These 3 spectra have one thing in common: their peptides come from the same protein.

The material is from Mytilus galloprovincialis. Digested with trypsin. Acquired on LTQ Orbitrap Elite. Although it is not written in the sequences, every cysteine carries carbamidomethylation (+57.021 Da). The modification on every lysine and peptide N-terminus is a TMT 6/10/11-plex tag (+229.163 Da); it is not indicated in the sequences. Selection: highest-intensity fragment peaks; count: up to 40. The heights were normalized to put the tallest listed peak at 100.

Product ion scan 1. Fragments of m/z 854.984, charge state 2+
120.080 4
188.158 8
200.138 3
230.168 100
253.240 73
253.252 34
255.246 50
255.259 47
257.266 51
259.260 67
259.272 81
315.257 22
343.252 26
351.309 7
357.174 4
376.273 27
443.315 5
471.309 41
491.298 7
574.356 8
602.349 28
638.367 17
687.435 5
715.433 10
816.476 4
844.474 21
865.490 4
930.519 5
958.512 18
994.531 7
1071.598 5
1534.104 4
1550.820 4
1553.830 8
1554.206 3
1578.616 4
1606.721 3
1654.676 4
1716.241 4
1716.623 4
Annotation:
y1 +K: 376.273
y2 +D: 491.298
y3 +F: 638.367
y5 +NI: 865.490
y6 +E: 994.531
b1 +L: 343.252
b2 +Q: 471.309
b3 +M: 602.349
b4 +L: 715.433
b5 +E: 844.474
b6 +N: 958.512
b7 +I: 1071.598
a1: 315.257
a2: 443.315
a3: 574.356
a4: 687.435
a5: 816.476
a6: 930.519
int(LEN): 357.174
F immonium: 120.080
intact tag: 230.168
Peptide: LQMLENIFDK (99%)

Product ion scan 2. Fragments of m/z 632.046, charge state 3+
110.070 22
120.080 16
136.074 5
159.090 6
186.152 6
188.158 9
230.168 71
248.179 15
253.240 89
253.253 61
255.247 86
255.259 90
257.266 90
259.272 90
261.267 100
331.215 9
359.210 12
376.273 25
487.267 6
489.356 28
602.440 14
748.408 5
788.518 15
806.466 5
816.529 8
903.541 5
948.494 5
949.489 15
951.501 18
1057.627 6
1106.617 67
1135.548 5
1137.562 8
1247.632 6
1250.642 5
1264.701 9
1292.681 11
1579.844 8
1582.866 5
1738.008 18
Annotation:
y1 +K: 376.273
y2 +L: 489.356
y3 +I: 602.440
y4 +W: 788.518
y5 +D: 903.541
b1 +E: 359.210
b2 +Q: 487.267
b5 +KFD: 1106.617
a1: 331.215
a3: 816.529
F immonium: 120.080
W immonium: 159.090
intact tag: 230.168
Peptide: EQKFDWILK (99%)

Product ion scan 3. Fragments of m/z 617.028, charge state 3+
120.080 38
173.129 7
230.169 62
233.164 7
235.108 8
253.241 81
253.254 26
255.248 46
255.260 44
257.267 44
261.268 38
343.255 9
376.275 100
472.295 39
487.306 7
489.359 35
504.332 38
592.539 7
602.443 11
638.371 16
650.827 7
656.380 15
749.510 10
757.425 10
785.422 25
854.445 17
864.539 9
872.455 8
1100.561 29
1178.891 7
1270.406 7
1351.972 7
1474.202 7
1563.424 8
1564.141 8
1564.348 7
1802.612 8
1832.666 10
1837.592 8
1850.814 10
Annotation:
y1 +K: 376.275
y2 +L: 489.359
y3 +L: 602.443
y4 +F: 749.510
y5 +D: 864.539
b1 +L: 343.255
b2 +E: 472.295
b4 +PS: 656.380
b5 +E: 785.422
b6 +S: 872.455
b8 +ID: 1100.561
b4-H2O: 638.371
b6-H2O: 854.445
a5: 757.425
F immonium: 120.080
intact tag: 230.169
Peptide: LEPSESIDFLLK (99%)

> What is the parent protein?
Leucine-rich PPR motif-containing protein, mitochondrial (MGAL_10B060224, A0A8B6CJW3).

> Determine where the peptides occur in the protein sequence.
EQKFDWILK (378-386), LQMLENIFDK (534-543), LEPSESIDFLLK (726-737).

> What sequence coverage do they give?
3% of the sequence (31 out of 988 residues).